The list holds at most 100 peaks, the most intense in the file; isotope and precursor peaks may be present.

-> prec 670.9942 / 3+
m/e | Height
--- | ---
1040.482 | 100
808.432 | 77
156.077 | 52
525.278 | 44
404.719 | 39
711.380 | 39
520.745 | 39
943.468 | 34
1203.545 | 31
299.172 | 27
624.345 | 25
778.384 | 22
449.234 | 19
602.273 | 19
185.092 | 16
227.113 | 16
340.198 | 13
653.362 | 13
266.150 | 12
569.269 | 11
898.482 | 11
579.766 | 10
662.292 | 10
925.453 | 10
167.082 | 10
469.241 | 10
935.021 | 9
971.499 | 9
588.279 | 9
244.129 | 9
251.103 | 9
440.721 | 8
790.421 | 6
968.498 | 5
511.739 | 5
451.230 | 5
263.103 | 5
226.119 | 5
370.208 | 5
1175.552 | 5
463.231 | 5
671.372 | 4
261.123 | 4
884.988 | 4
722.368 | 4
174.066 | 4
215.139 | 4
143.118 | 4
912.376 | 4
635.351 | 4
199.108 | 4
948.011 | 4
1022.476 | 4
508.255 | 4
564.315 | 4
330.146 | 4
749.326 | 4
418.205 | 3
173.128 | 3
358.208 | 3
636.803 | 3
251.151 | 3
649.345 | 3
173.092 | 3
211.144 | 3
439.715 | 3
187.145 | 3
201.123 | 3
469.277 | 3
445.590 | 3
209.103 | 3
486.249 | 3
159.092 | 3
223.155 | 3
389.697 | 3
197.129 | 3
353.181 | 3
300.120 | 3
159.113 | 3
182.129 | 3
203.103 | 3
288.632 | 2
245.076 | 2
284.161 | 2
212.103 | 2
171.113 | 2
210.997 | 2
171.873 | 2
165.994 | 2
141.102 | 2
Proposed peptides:
1. YKRSNEFDYPSVGQLAH [high]
Molecular formula: C90H131N25O28 | Theoretical neutral mass: 2009.9595 Da | Bond coverage: 11 of 16 | Taxon: Mus musculus | Order not shown by the fragments: Y1-N5, G13-Q14
Labelled peaks: 156.08 y1, 167.08 int(PS-18), 185.09 int(PS), 209.10 y2-18, 226.12 y4-17^2, 227.11 y2, 244.13 int(SVG), 261.12 int(YP), 263.10 int(FD), 266.15 int(PSV-18), 284.16 int(PSV), 299.17 int(GQL), 340.20 y3, 370.21 int(GQLA), 389.70 b6^2, 404.72 y8^2, 451.23 y4-17, 463.23 b7^2, 469.24 int(PSVGQ), 486.25 y9^2, 508.26 y5-17, 511.74 b8-18^2, 520.75 b8^2, 525.28 y5, 602.27 b9^2, 624.35 y6, 649.35 b5, 711.38 y7, 778.38 b6, 790.42 y8-18, 808.43 y8, 925.45 b7, 971.50 y9, 1022.48 b8-18, 1040.48 b8, 1175.55 a9, 1203.55 b9

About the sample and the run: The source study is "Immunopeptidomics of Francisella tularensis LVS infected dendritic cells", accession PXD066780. Protease: none. Spectra were acquired on Q Exactive.